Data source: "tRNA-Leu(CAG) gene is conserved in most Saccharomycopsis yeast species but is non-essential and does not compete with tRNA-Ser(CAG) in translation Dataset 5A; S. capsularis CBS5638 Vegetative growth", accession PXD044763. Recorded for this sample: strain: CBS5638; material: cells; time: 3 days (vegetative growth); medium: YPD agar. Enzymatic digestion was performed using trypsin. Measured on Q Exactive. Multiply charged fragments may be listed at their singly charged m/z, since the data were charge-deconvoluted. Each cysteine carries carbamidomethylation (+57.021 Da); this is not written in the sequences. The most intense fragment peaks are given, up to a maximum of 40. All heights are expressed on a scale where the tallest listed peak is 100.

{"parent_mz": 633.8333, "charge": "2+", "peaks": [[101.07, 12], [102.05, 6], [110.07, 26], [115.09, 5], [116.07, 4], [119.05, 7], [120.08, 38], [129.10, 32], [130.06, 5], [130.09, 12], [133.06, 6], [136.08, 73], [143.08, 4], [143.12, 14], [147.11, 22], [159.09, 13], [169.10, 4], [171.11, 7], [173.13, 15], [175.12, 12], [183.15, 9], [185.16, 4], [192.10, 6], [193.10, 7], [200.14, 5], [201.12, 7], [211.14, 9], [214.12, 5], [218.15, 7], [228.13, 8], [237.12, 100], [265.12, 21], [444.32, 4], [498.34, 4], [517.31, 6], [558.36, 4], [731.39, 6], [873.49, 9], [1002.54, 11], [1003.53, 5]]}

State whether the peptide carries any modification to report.
Negative.

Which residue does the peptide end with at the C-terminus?
That is lysine (K).

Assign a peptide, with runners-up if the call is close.
TYEDSINLLAK (prob. 99%)

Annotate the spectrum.
102.05 imm. E, 129.10 y1-H2O, 130.09 y1-NH3, 136.08 imm. Y, 147.11 y1, 200.14 y2-H2O, 201.12 y2-NH3, 218.15 y2, 228.13 int IN, 237.12 a2, 265.12 b2, 444.32 y4, 558.36 y5, 1002.54 y9

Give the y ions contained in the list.
y1, y2, y4, y5 and y9.